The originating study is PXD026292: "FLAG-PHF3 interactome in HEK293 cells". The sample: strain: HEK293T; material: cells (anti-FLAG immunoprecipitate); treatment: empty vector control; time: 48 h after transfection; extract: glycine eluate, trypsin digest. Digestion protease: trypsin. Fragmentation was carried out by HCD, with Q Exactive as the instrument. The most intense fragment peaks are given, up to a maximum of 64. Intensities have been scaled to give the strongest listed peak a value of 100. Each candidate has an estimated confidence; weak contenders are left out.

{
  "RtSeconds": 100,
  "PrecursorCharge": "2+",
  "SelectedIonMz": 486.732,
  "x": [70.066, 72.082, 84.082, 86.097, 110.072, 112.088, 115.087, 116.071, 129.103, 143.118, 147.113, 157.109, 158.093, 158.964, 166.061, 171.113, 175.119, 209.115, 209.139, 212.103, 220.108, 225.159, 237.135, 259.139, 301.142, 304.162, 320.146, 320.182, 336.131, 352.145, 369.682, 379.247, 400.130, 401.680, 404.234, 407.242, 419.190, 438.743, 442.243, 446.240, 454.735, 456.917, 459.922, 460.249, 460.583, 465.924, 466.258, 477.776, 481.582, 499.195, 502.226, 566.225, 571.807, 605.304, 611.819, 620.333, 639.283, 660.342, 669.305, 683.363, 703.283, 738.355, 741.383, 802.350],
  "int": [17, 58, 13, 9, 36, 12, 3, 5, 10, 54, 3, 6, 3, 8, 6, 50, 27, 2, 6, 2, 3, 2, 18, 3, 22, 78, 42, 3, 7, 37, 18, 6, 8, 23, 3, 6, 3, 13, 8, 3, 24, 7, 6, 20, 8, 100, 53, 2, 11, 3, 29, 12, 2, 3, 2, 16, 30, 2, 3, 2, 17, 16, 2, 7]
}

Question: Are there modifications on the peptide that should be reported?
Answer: Yes, namely oxidation on M5.

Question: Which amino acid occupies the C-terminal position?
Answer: Arginine (R).

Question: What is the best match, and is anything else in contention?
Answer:
#1 AVVHM[Oxidation]DER (99%)

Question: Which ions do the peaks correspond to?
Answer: Imm-V (72.082), Imm-H (110.072), Imm-R-NH3 (112.088), a2 (143.118), y1-H2O (157.109), y1-NH3 (158.093), b2 (171.113), y1 (175.119), internal-VH-CO (209.139), internal-VH (237.135), y2 (304.162), y5-CH4SO 2+ (320.146), y5 2+ (352.145), y6-CH4SO 2+ (369.682), a4 (379.247), internal-HM[Oxidation]D (400.130), y6 2+ (401.680), b4 (407.242), y3 (419.190), prec-CH4SO 2+ (454.735), internal-VHM[Oxidation]D (499.195), y4-CH4SO (502.226), y4 (566.225), b6-CH4SO (605.304), y5-CH4SO (639.283), b6 (669.305), y5 (703.283), y6-CH4SO (738.355), y6 (802.350)

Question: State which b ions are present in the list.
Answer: b2, b4 and b6.

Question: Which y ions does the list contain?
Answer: y1, y2, y3, y4, y5 and y6.